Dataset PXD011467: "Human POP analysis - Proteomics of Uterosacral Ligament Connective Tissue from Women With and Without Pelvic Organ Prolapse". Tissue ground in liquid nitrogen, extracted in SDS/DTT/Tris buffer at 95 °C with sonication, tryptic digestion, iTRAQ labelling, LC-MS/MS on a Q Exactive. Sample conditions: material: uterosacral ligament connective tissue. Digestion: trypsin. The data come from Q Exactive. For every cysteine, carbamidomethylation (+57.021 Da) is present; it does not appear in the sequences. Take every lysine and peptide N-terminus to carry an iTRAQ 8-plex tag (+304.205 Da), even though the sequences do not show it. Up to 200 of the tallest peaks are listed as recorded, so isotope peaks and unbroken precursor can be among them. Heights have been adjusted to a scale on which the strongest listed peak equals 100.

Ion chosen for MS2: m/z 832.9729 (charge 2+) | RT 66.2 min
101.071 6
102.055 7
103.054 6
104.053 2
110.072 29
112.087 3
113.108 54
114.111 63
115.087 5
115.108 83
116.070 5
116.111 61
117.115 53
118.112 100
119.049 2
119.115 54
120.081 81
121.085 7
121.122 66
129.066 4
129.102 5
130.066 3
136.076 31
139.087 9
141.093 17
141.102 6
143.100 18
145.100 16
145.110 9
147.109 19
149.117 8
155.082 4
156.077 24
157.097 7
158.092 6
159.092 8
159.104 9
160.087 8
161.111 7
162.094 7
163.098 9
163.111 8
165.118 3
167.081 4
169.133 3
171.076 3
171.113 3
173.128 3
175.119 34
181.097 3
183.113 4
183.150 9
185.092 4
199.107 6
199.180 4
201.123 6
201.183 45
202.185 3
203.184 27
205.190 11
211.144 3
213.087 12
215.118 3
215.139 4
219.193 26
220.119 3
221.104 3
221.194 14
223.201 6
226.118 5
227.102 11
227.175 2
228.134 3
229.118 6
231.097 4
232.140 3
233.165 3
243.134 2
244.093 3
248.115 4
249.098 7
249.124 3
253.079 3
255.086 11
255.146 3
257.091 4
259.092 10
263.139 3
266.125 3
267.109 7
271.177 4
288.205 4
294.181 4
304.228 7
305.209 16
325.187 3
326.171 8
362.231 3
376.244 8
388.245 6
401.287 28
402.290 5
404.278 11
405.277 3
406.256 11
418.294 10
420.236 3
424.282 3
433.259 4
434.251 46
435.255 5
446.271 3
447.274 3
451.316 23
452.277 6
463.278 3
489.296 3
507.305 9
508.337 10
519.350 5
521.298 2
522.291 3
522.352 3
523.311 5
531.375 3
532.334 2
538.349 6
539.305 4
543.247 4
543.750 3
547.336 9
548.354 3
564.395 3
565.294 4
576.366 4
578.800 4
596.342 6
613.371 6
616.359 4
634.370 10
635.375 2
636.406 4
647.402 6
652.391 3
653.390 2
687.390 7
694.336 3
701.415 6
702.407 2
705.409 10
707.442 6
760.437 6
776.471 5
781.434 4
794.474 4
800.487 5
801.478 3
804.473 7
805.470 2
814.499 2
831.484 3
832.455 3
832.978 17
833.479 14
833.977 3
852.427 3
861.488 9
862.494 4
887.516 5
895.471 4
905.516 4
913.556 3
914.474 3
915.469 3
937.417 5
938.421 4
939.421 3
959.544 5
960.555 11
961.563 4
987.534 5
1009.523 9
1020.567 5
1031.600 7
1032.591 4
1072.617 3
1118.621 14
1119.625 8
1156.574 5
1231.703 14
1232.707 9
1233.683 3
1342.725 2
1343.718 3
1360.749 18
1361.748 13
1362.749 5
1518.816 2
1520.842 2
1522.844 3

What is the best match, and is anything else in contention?
ELSAVTFPDIIR
Probability correct: 0.99

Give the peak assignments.
  175.119 y1
  288.205 y2
  401.287 y3
  613.371 y5
  760.437 y6
  861.488 y7
  960.555 y8
  1031.600 y9
  1118.621 y10
  1231.703 y11
  616.359 y11++
  434.251 b1
  547.336 b2
  634.370 b3
  705.409 b4
  804.473 b5
  905.516 b6
  158.092 y1-NH3
  271.177 y2-NH3
  596.342 y5-NH3
  687.390 b4-H2O
  887.516 b6-H2O
  406.256 a1
  519.350 a2
  832.978 precursor++
  326.171 int. PDI
  102.055 imm. E
  112.087 imm. R-NH3
  113.108 reporter ion
  114.111 reporter ion
  115.108 reporter ion
  116.111 reporter ion
  117.115 reporter ion
  118.112 reporter ion
  119.115 reporter ion
  121.122 reporter ion
  402.290 y3 iso1
  435.255 b1 iso1
  635.375 b3 iso1
  805.470 b5 iso1
  833.479 precursor++ iso1
  833.977 precursor++ iso2
  862.494 y7 iso1
  961.563 y8 iso1
  1119.625 y10 iso1
  1232.707 y11 iso1

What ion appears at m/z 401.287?
Peak m/z 401.287 -> y3: the last 3 residues (IIR), charge 1+.

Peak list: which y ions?
y1, y2, y3, y5, y6, y7, y8, y9, y10 and y11.